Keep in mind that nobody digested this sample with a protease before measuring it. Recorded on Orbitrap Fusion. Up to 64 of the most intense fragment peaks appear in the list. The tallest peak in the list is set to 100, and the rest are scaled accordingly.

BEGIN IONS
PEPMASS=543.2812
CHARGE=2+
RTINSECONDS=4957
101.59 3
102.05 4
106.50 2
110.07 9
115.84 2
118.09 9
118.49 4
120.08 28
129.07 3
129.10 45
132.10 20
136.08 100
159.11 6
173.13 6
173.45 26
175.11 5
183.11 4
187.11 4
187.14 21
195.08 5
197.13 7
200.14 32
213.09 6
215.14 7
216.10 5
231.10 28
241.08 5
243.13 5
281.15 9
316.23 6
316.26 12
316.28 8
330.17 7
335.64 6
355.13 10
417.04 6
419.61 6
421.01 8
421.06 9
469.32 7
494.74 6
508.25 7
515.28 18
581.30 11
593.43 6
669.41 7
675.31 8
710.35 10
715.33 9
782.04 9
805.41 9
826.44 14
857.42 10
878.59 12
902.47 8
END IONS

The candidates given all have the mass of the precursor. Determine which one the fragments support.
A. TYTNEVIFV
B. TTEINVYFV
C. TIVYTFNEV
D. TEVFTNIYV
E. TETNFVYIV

Candidate D, TEVFTNIYV. A count of matched b and y ions gives 1 for A, 1 for B, 3 for C, 5 for D and 2 for E.

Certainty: fairly high, 90%
Fragment annotation: 102.05 [imm. E]; 118.09 [y1+]; 120.08 [imm. F]; 136.08 [imm. Y]; 213.09 [b2-H2O+]; 231.10 [b2+]; 281.15 [y2+]; 330.17 [b3+]; 805.41 [b7+]